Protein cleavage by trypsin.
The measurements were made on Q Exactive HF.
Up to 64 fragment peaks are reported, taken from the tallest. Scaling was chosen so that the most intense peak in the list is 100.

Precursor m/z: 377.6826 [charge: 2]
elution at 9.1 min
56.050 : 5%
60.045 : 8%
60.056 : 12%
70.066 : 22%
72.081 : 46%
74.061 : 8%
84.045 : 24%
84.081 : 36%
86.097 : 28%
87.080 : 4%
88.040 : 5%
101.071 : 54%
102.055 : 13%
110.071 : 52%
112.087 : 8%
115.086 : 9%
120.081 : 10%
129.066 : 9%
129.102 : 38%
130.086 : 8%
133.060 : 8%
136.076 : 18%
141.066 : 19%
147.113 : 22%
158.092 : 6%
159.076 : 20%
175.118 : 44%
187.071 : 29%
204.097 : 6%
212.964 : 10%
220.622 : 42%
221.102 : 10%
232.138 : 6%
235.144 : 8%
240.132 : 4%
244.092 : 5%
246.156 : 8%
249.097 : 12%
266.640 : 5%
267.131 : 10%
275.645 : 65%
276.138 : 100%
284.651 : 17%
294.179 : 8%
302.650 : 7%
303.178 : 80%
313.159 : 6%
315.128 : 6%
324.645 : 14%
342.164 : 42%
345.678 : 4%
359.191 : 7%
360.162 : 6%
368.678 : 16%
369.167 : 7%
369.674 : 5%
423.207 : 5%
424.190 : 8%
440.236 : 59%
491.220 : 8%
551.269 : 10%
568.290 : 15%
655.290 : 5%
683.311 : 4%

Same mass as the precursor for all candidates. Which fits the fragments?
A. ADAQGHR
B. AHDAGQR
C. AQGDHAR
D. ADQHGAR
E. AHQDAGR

D, peptide ADQHGAR. Matched b and y ions per candidate: 6 for A, 4 for B, 4 for C, 10 for D and 5 for E.

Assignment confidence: near certain
Peak assignments: 175.118 is y1; 246.156 is y2; 303.178 is y3; 440.236 is y4; 220.622 is y4^2; 568.290 is y5; 284.651 is y5^2; 342.164 is y6^2; 187.071 is b2; 315.128 is b3; 158.092 is y1-17; 423.207 is y4-17; 551.269 is y5-17; 276.138 is y5-17^2; 159.076 is a2; 368.678 is prec-18^2; 369.167 is prec-17^2; 129.066 is internal-GA; 244.092 is internal-DQ; 84.045 is immonium Q-17; 88.040 is immonium D; 101.071 is immonium Q; 110.071 is immonium H; 112.087 is immonium R-17